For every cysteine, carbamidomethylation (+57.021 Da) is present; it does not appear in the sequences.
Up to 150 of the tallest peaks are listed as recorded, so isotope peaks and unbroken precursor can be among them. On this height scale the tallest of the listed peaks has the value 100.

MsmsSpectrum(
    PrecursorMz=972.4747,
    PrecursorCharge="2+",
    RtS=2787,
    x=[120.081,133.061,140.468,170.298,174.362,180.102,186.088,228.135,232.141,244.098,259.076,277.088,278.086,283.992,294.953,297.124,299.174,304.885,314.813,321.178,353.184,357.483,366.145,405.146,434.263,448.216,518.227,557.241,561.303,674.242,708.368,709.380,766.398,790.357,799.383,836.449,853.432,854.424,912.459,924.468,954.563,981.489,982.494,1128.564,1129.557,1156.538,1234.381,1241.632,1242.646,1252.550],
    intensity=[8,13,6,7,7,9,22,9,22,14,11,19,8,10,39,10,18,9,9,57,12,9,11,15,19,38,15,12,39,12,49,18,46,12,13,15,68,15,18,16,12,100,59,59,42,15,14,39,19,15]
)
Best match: ANLM(+15.99)EQLFGASGSSTISSK
Certainty: 0.99
PTMs: oxidation on M4
Chemical formula: C81H134N22O31S
Precursor mass error: +2.2 ppm
Explained intensity: 55%
Cleavages seen: 11 of 18
From protein: Lebercilin (LCA5, Q86VQ0)
Protein positions: 602-620
Organism: Homo sapiens
Neutral mass: 1942.935 Da
Order not fixed by the main ion series: A1-N2, M4-Q6, S13-T15, S17-K19
Marked peaks:
mz,ion
120.08,imm(F)
186.09,b2
228.14,internal NL
259.08,internal M(+15.99)E-H2O
277.09,internal M(+15.99)E
299.17,b3
321.18,y3
405.15,internal M(+15.99)EQ
434.26,y4
518.23,internal LM(+15.99)EQ
557.24,b5-H2O
709.38,y7
766.40,y8
853.43,y9
924.47,y10
981.49,y11
982.49,y11 iso1
1128.56,y12
1241.63,y13
1242.65,y13 iso1

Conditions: Sample origin: Homo sapiens. The enzyme used for digestion was trypsin. Peptides were fragmented with HCD.